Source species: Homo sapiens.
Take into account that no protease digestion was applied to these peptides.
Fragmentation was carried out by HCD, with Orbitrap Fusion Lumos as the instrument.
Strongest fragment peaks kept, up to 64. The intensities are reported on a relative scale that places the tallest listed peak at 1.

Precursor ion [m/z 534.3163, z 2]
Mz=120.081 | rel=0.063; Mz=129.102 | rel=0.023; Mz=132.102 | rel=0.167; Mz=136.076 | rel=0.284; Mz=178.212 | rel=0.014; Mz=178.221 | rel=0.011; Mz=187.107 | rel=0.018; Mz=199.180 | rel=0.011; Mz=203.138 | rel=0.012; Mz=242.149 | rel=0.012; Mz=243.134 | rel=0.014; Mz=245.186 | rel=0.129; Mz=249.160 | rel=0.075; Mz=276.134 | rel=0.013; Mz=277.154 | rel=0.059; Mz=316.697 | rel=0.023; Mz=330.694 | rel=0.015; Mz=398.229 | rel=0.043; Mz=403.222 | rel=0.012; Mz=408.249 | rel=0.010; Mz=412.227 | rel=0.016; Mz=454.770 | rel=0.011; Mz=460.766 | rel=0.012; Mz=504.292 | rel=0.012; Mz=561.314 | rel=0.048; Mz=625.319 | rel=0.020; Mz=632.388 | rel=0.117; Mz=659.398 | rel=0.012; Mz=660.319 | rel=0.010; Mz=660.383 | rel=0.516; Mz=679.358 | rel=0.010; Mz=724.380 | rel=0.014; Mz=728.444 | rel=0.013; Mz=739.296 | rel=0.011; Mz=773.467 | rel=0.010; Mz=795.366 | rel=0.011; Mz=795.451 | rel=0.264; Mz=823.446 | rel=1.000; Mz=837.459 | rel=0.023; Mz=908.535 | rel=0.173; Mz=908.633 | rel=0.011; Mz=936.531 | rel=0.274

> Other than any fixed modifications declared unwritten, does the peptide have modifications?
No modifications to list.

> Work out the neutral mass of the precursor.
Neutral mass: 1066.618 Da; formula: (m/z − 1.00728) × 2.

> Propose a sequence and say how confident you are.
TRVFGVYLL
Estimated probability: 99%

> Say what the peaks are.
b7 (823.446); b6 (660.383); imm. Y (136.076); b8 (936.531); a7 (795.451); a8 (908.535); y1 (132.102); y2 (245.186); a6 (632.388); int. YL-CO (249.160); imm. F (120.081); int. YL (277.154); b5 (561.314); b7^2+ (412.227); b6^2+ (330.694); b7-H2O^2+ (403.222); b4 (504.292); y3 (408.249)